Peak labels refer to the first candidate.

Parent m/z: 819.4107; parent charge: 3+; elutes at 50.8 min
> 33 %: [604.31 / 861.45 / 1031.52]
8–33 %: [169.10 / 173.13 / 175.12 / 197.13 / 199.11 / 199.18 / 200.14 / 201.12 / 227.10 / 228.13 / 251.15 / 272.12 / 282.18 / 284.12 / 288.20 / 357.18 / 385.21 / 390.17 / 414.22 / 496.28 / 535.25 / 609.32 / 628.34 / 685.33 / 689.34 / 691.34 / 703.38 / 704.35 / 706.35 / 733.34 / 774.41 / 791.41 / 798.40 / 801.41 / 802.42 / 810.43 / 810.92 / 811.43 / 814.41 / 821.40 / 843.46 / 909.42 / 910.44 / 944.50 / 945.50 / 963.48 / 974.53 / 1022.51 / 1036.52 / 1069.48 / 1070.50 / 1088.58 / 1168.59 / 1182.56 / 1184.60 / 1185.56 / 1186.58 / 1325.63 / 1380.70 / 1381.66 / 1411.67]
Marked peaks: 604.31 [y5]; 703.38 [y6]; 774.41 [y7]; 861.45 [y8]; 974.53 [y9]; 1088.58 [y10]; 1069.48 [b10]; 535.25 [b10++]; 1182.56 [b11]; 733.34 [b13-NH3++]; 228.13 [a3]; 414.22 [int(LWN)]
Top hit: TGPFAEHSNQLWNISAVPSWSK (strong)
PTMs: none; Chemical formula: C112H162N30O33; Backbone bonds with an ion: 8 of 21; Measured neutral mass: 2455.210 Da

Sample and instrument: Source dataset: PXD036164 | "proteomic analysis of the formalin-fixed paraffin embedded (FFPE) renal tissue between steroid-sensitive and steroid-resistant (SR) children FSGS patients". The sample was prepared from Homo sapiens. Experimental condition: material: kidney biopsy, formalin-fixed paraffin-embedded; clinical group: focal segmental glomerulosclerosis (children). Digestion was done with trypsin. Instrument: Q Exactive HF; fragmentation: HCD.